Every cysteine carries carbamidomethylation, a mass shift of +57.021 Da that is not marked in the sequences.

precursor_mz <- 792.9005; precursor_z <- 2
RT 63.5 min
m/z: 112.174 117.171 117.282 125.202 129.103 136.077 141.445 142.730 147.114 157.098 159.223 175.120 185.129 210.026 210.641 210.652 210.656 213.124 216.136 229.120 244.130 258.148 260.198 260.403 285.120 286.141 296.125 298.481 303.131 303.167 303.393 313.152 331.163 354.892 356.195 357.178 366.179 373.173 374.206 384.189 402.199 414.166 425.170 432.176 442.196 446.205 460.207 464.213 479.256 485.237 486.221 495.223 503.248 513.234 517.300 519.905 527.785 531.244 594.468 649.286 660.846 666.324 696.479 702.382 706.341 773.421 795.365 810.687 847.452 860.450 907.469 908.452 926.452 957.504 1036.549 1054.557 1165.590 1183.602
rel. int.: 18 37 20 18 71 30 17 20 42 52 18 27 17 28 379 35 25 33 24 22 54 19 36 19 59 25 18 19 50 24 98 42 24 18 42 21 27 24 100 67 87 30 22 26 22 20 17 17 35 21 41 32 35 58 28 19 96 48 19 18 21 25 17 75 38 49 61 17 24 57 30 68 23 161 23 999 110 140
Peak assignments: 1054.56 = y10; 957.50 = y9; 1183.60 = y11; 1165.59 = y11-H2O; 374.21 = a5; 527.79 = y10^2+; 402.20 = b5; 702.38 = y6; 129.10 = y1-H2O; 384.19 = b5-H2O; 285.12 = b4-H2O; 513.23 = b6-H2O; 860.45 = y8; 244.13 = internal SGV; 157.10 = internal GV; 303.13 = b4; 773.42 = y7; 531.24 = b6; 313.15 = internal PSAG; 147.11 = y1; 260.20 = y2; 503.25 = a6; 479.26 = y9^2+; 517.30 = y4; 286.14 = internal GVE; 331.16 = internal SSGV; 373.17 = internal SGVE; 1036.55 = y10-H2O; 229.12 = internal VE
Ranking:
1. ASSGVEPPSAGQQEIK (99%)
Elemental formula: C66H109N19O26; Mass error: +4.6 ppm; Explained intensity: 61%; Bond coverage: 10 of 15; Neutral mass: 1583.786 Da; Cleavage: one end was not made by the enzyme

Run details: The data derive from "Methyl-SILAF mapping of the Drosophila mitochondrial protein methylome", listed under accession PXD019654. Taxon: Drosophila melanogaster. enzyme=trypsin. Fragmentation was done with HCD.